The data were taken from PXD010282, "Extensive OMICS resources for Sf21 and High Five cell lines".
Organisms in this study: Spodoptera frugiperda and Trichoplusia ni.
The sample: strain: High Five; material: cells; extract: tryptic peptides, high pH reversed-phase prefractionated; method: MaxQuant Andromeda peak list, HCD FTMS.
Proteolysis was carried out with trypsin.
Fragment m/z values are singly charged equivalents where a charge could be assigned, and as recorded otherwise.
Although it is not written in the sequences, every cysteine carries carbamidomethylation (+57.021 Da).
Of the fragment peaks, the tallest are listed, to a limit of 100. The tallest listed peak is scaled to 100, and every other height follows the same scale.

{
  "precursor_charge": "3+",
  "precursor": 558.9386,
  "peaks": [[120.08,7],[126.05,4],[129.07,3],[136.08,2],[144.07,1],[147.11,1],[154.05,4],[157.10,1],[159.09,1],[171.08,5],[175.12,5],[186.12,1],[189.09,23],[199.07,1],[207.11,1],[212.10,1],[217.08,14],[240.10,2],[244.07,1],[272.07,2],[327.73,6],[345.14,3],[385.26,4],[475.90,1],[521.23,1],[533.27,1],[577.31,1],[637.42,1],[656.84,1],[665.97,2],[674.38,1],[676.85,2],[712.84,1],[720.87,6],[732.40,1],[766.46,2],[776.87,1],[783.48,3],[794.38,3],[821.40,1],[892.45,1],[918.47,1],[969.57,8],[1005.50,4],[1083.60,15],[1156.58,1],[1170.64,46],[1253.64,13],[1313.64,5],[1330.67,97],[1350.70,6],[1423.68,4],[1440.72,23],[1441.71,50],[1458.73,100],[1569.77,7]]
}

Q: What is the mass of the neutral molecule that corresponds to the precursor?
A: By the relation M = (m/z − 1.00728) × 3, M is 1673.794 Da.

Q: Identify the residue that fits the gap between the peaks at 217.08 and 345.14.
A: Gap: 128.06 | Match: glutamine (Q) | Residue mass: 128.06

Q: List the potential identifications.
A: SEQCSNWELRPLR, probability 0.99

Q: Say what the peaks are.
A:
y1: 175.12
y3: 385.26
y5++: 327.73
y6: 783.48
y7: 969.57
y8: 1083.60
y9: 1170.64
y10: 1330.67
y11: 1458.73
b2: 217.08
b3: 345.14
y5-NH3: 637.42
y6-NH3: 766.46
y9-NH3++: 577.31
y10-NH3: 1313.64
y10-H2O++: 656.84
y11-H2O: 1440.72
y11-NH3: 1441.71
y11-H2O++: 720.87
y12-H2O: 1569.77
b2-H2O: 199.07
a2: 189.09
W immonium: 159.09

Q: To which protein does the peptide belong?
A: Exonuclease mut-7 homolog (LOC118273135, A0A2H1VLG9, Spodoptera frugiperda), residues 537 to 549; it is shared, with other genes numbering 1.

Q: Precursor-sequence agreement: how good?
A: Theoretical m/z = 558.9387, thus error = -0.2 ppm.